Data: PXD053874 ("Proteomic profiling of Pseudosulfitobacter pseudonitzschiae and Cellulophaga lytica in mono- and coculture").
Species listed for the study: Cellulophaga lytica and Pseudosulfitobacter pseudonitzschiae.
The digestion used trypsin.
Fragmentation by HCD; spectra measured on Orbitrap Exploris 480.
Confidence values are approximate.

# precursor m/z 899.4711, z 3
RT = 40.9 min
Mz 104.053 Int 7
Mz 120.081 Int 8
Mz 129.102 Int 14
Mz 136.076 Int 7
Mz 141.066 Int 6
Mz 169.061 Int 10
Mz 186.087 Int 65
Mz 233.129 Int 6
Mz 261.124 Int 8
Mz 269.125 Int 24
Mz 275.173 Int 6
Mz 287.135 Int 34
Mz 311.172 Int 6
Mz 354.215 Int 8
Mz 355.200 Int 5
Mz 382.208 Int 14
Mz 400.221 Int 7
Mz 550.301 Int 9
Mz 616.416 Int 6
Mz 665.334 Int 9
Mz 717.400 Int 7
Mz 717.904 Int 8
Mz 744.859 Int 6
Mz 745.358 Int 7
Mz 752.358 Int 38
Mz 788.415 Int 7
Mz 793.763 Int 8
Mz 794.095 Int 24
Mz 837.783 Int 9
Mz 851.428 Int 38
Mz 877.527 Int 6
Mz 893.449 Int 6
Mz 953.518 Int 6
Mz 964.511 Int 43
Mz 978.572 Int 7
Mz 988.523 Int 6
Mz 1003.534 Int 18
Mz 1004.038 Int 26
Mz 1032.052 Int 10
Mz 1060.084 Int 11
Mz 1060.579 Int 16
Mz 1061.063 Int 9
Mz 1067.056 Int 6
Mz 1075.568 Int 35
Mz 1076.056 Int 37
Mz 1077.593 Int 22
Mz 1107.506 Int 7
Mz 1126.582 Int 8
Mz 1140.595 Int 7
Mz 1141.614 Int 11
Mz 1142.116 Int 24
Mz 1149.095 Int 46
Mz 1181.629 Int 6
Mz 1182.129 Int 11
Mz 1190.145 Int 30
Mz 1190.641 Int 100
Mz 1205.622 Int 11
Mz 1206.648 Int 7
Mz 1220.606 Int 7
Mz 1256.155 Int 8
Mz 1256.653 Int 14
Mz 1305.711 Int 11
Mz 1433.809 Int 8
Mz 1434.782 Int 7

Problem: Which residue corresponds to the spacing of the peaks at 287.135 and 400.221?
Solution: Difference 113.086, in line with leucine or isoleucine (L/I) (residue mass 113.084).

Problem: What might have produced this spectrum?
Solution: {"ANTLFSSNNNSIKDLIIVSDFQQK": "secure, 99%"}

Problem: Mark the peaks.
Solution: 186.087: b2, 1149.095: y20++, 964.511: y8, 752.358: y6, 851.428: y7, 1075.568: y19++, 287.135: b3, 269.125: b3-H2O, 1077.593: y9, 1060.579: y9-NH3, 1256.653: y22++ isotope, 129.102: y1-H2O, 382.208: b4-H2O, 1305.711: y11, 1205.622: y21++, 169.061: b2-NH3, 1032.052: y18++, 550.301: y4, 665.334: y5, 1433.809: y12, 120.081: imm(F), 1256.155: y22++, 717.904: y12++ isotope, 400.221: b4, 1140.595: y20-NH3++, 745.358: b14-NH3++, 717.400: y12++, 988.523: y17++, 275.173: y2, 1067.056: y19-NH3++, 744.859: b14-H2O++